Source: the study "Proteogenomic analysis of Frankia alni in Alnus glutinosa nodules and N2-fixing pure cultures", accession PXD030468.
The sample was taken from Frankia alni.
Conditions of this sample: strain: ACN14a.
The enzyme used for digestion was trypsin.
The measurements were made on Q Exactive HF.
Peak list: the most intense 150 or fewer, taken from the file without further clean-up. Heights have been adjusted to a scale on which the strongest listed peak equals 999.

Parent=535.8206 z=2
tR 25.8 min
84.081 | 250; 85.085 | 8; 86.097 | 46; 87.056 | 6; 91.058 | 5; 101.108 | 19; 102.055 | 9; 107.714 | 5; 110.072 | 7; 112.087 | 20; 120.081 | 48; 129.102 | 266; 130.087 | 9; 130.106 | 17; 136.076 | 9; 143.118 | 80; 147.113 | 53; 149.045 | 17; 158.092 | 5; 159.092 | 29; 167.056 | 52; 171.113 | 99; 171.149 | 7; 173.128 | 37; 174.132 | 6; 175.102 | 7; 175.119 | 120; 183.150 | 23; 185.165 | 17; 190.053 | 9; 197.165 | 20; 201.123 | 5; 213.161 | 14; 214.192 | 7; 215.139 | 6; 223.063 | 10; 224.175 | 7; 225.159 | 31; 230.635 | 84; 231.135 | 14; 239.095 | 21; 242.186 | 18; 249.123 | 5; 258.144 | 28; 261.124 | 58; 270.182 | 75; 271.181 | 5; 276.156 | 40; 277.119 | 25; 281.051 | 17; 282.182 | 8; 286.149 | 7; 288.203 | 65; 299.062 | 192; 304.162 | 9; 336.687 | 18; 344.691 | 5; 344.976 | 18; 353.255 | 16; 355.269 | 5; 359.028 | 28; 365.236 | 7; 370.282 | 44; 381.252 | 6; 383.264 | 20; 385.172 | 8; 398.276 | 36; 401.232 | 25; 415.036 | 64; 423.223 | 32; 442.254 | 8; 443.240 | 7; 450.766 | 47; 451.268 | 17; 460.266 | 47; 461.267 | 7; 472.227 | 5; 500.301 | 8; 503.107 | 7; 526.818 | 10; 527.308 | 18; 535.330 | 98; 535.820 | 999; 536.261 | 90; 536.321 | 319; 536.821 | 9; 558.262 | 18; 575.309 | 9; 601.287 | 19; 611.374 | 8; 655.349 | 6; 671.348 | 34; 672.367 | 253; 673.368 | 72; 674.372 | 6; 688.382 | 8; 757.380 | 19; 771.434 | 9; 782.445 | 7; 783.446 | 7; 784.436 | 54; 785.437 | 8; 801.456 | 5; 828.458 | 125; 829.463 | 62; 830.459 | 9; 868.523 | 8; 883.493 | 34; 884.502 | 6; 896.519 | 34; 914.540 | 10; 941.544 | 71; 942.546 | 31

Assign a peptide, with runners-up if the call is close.
AVVLLDRER
Estimated confidence: 0.99

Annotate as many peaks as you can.
m/z 86.097: imm L/I
m/z 102.055: imm E
m/z 112.087: imm R-NH3
m/z 143.118: a2
m/z 158.092: y1-NH3
m/z 171.113: b2
m/z 175.119: y1
m/z 242.186: a3
m/z 270.182: b3
m/z 286.149: y2-H2O
m/z 304.162: y2
m/z 344.691: y5^2
m/z 355.269: a4
m/z 383.264: b4
m/z 401.232: y6^2
m/z 442.254: y3-H2O
m/z 443.240: y3-NH3
m/z 450.766: y7^2
m/z 451.268: y7^2 13C
m/z 460.266: y3
m/z 461.267: y3 13C
m/z 500.301: y8^2
m/z 526.818: parent-H2O^2
m/z 527.308: parent-NH3^2
m/z 535.820: parent^2
m/z 536.321: parent^2 13C
m/z 536.821: parent^2 13C2
m/z 558.262: y4-NH3
m/z 611.374: b6
m/z 671.348: y5-NH3
m/z 688.382: y5
m/z 783.446: y6-H2O
m/z 784.436: y6-NH3
m/z 785.437: y6-NH3 13C
m/z 801.456: y6
m/z 868.523: a8
m/z 883.493: y7-NH3
m/z 884.502: y7-NH3 13C
m/z 896.519: b8
Probably mixed in: KLGVPSAEIR (2+), giving y2 288.203, b4 398.276, y6 672.367, y7 771.434, b8 782.445, y8 828.458, y9 941.544